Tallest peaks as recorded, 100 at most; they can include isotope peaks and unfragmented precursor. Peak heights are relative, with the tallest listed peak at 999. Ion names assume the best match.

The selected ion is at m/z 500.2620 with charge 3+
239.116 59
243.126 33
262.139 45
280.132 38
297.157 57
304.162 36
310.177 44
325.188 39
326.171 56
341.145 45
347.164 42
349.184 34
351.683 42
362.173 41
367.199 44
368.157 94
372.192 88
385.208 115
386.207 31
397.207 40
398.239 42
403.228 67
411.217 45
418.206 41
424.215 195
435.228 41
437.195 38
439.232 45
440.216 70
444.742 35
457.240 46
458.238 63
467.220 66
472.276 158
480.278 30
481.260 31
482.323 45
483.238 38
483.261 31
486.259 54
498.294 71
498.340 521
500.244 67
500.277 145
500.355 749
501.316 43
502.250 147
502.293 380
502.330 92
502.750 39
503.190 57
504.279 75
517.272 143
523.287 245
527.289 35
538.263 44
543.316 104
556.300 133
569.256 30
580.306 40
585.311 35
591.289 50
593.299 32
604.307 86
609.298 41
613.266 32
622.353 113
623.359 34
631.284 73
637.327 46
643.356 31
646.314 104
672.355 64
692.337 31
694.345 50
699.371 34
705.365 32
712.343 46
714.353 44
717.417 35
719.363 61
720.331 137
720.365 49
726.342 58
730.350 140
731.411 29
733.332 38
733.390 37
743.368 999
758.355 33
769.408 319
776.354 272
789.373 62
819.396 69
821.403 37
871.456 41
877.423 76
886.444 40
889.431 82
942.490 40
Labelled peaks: 310.177 [y2+] | 367.199 [y3+] | 424.215 [y4+] | 523.287 [y5+] | 622.353 [y6+] | 631.284 [b5+] | 730.350 [b6+] | 877.423 [b7+] | 483.261 [y9-H2O++] | 411.217 [b3-H2O+] | 613.266 [b5-H2O+] | 712.343 [b6-H2O+] | 623.359 [y6+ isotope]
Sequence: KHYSDVFVVGGYK (confidence 90%)
Monoisotopic mass: 1497.7616 Da | Mass error: +1.7 ppm | Cleavages seen: 7 of 12 | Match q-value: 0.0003 | Order taken from the database: K1-D5, Y12-K13

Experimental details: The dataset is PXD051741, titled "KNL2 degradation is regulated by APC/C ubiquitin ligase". Organism(s): Arabidopsis thaliana. Conditions of this sample: extract: IgG bead affinity purification, in-gel tryptic digest. For digestion, trypsin was used. These spectra were measured on maXis.